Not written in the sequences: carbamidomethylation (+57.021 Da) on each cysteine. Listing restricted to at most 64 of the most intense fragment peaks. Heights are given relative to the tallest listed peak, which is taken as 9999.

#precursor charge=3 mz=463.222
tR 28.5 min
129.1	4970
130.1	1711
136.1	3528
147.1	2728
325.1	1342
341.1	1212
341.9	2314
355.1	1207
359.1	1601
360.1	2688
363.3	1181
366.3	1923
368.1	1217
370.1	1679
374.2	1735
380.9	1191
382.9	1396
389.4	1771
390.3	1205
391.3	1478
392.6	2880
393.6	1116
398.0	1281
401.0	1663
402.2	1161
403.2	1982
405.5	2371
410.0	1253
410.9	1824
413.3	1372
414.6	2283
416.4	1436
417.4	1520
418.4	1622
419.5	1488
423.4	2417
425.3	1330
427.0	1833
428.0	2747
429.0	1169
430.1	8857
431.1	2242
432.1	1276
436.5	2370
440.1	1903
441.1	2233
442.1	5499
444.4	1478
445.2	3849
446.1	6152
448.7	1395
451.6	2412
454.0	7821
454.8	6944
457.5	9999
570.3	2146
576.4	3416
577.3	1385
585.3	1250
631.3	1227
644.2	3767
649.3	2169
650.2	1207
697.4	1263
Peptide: TM[+15.9949]REDYSDKVK, 0.99
Modifications: oxidation on M2; Molecular formula: C57H94N16O22S; Calculated mass: 1386.6449 Da; Intensity explained: 27%; Backbone bonds with an ion: 7 of 10; Neutral mass: 1386.644 Da; Stretches of unproven order: R3-E4, S7-D8, K9-V10
Annotated peaks: 129.1 (y1-H2O), 136.1 (immonium Y), 147.1 (y1), 325.1 (b5^2), 374.2 (y3), 428.0 (y7^2), 457.5 (p-H2O^3), 570.3 (y9^2), 576.4 (y5), 577.3 (y5 iso1), 644.2 (y10^2), 649.3 (b5), 650.2 (b5 iso1)

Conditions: The proteins underwent trypsin digestion. These are HCD spectra. Expect fragment mass errors of up to 0.5 m/z.